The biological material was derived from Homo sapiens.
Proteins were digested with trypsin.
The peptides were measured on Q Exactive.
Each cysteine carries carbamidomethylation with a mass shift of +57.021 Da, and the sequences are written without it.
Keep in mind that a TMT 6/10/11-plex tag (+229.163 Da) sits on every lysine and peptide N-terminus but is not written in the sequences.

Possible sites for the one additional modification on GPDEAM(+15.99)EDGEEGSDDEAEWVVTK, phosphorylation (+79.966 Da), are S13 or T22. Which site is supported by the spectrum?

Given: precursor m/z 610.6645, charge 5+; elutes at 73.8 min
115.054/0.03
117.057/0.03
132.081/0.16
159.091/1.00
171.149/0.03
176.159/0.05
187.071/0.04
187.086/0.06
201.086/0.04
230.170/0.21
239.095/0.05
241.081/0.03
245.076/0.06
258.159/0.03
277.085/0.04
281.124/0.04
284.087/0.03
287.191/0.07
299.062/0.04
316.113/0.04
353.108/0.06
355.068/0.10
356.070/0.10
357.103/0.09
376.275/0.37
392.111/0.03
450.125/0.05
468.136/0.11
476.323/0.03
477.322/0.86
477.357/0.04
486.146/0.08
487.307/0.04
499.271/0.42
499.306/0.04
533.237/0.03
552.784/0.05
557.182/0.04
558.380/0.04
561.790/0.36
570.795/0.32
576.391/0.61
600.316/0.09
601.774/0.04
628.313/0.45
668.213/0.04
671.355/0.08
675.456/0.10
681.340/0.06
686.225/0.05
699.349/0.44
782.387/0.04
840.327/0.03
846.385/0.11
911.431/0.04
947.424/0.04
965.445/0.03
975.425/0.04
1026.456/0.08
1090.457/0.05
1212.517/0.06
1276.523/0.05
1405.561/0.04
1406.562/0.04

The answer is S13, corresponding to GPDEAM(+15.99)EDGEEGS(+79.97)DDEAEWVVTK. Supporting ion data: y2 at 477.322, y3 at 576.391 and y4 at 675.456. Fit: S13, not T22.

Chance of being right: 0.99
Interpreted peaks:
imm W	159.091
int GE	187.071
int EA	201.086
tag ion	230.170
int DE	245.076
int M(+15.99)E	277.085
b1	287.191
int DEA	316.113
y1	376.275
int M(+15.99)ED	392.111
y2	477.322
b3	499.271
y3-H2O	558.380
y3	576.391
a4	600.316
b4	628.313
a5	671.355
y4	675.456
b5-H2O	681.340
b5	699.349
b6-CH4SO	782.387
b6	846.385
b7-CH4SO	911.431
b7	975.425
b8-CH4SO	1026.456
b8	1090.457
b10-CH4SO	1212.517
b10	1276.523
b11	1405.561
b11 isotope	1406.562